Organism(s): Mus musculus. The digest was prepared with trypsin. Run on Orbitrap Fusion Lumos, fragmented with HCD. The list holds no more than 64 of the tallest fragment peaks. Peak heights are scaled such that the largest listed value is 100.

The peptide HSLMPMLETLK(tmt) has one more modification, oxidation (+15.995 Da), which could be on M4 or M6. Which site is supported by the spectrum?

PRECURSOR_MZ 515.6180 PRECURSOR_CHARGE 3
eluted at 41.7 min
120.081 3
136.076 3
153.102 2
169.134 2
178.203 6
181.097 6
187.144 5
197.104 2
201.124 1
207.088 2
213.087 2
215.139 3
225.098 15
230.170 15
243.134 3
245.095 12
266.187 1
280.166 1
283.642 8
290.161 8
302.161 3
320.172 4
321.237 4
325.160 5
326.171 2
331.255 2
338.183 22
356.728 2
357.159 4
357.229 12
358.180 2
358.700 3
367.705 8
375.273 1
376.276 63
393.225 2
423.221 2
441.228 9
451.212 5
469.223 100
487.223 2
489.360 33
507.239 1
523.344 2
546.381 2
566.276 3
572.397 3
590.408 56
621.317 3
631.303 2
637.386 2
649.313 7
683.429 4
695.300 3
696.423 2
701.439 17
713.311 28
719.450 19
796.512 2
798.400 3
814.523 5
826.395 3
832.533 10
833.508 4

Ion(s) b5++ at 283.642 and b5 at 566.276: match for M6, no match for M4. The modification resides on M6; written in full, HSLMPM(ox)LETLK(tmt).

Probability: 99%
Peak annotations:
187.144: int(TL-CO)
197.104: a2
201.124: int(SL)
207.088: b2-H2O
215.139: int(TL)
225.098: b2
230.170: whole tag
243.134: int(LE)
245.095: int(PM(ox))
283.642: b5++
320.172: b3-H2O
338.183: b3
357.159: b6++
358.180: int(PM(ox)L)
376.276: y1
441.228: a4
451.212: b4-H2O
469.223: b4
487.223: int(PM(ox)LE)
489.360: y2
566.276: b5
572.397: y3-H2O
590.408: y3
649.313: b6-CH4SO
695.300: b6-H2O
701.439: y4-H2O
713.311: b6
719.450: y4
798.400: a7
814.523: y5-H2O
826.395: b7
832.533: y5